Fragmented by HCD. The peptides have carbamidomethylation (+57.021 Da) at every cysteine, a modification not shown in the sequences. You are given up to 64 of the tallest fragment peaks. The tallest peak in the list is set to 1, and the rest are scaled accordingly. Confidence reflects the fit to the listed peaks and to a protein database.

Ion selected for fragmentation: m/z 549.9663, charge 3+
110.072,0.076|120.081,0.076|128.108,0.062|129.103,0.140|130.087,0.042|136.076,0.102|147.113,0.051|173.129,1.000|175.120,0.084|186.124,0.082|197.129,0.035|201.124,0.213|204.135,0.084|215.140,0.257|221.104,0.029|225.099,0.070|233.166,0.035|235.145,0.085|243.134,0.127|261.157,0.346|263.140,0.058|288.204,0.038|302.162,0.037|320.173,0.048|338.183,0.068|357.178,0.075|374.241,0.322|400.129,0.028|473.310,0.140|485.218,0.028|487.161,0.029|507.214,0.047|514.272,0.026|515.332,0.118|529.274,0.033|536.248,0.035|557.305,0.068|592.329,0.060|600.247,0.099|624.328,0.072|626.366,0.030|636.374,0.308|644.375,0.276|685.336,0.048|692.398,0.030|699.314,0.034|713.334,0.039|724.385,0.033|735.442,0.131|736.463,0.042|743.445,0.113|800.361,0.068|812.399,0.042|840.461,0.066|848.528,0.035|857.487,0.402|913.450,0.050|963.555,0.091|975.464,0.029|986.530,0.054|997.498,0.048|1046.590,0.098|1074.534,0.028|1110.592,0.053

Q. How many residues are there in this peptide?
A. Residues: 15.

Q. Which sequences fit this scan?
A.
1. TVLSHM[+15.9949]DLVYVIGGK (prob. 99%)

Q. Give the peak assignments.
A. 110.07 (imm. H) | 129.10 (y1-H2O) | 130.09 (y1-NH3) | 136.08 (imm. Y) | 147.11 (y1) | 173.13 (a2) | 186.12 (y2-H2O) | 201.12 (b2) | 204.14 (y2) | 225.10 (int(SH)) | 235.15 (int(VY-CO)) | 261.16 (y3) | 263.14 (int(VY)) | 320.17 (int(LSH-H2O)) | 338.18 (int(LSH)) | 374.24 (y4) | 400.13 (int(HM[+15.9949]D)) | 473.31 (y5) | 485.22 (int(LSHM[+15.9949])) | 487.16 (int(SHM[+15.9949]D)) | 592.33 (y11-CH4SO++) | 624.33 (y11++) | 636.37 (y6) | 685.34 (b6) | 724.39 (y13++) | 735.44 (y7) | 800.36 (b7) | 848.53 (y8) | 913.45 (b8) | 963.56 (y9) | 1046.59 (y10-CH4SO) | 1110.59 (y10)

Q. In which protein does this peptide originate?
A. Kelch-like protein 40 (KLHL40, Q2TBA0), residues 456 to 470.

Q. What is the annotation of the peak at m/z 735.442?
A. mz=735.442; ion=y7; description=the last 7 residues (VYVIGGK), charge 1+